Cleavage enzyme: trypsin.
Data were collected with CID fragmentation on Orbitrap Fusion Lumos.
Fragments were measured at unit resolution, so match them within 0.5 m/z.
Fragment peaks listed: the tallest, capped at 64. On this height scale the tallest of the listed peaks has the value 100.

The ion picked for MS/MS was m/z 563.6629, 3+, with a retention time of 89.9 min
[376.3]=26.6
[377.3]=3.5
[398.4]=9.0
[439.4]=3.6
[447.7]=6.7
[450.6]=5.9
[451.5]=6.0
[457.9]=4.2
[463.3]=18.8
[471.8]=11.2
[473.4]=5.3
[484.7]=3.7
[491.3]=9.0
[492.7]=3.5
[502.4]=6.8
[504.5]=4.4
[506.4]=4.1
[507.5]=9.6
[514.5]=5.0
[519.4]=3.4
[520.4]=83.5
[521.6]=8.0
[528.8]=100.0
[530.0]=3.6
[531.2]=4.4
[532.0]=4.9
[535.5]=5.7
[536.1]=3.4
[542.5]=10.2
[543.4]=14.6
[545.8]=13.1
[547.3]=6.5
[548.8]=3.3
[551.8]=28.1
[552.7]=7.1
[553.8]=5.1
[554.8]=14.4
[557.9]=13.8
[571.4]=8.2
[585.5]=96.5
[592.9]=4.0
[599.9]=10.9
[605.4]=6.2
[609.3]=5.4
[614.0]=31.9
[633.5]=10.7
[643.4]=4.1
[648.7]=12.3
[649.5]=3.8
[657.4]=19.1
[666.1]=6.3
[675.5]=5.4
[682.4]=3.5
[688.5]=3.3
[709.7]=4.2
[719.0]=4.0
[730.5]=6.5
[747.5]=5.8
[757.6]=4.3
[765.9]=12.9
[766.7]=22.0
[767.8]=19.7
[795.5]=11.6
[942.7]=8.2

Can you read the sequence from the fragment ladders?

The neutral mass calculated from the precursor m/z 563.6629 and charge 3+ is 1687.967 Da.

y ladder as read from the C-terminus, with water plus a proton (19.018) as the base:
y1 376.3: +357.3 = K(+229.16)
y2 463.3: +87.0 = S
y3 520.4: +57.1 = G
y4 633.5: +113.1 = L/I
y5 747.5: +114.0 = N
Last y -> MH+ (whole peptide): 941.5 = a gap that this step does not resolve

Here is the b series, read from the N-terminus and starting from a proton (1.007):
b(n) 682.4: +681.4 = a gap that this step does not resolve
b(n) 795.5: +113.1 = L/I
b(n) 942.7: +147.2 = F

These steps get as far as {681.4}LFNLGSK(tmt), leaving the gaps open. Each L may be isoleucine.

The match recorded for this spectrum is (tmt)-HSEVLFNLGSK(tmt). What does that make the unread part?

681.4: (tmt)-HSEV, 681.365 by calculation
Its calculated mass is 1687.966 Da, and the precursor gives 1687.967.

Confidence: 99%
Explained peaks: 376.3 -> y1 | 463.3 -> y2 | 520.4 -> y3 | 633.5 -> y4 | 747.5 -> y5 | 504.5 -> y7++ | 682.4 -> b4 | 795.5 -> b5 | 398.4 -> b5++ | 942.7 -> b6 | 471.8 -> b6++ | 528.8 -> b7++ | 585.5 -> b8++ | 614.0 -> b9++ | 657.4 -> b10++ | 502.4 -> y3-H2O | 557.9 -> prec-H2O+++ | 377.3 -> y1 isotope | 521.6 -> y3 isotope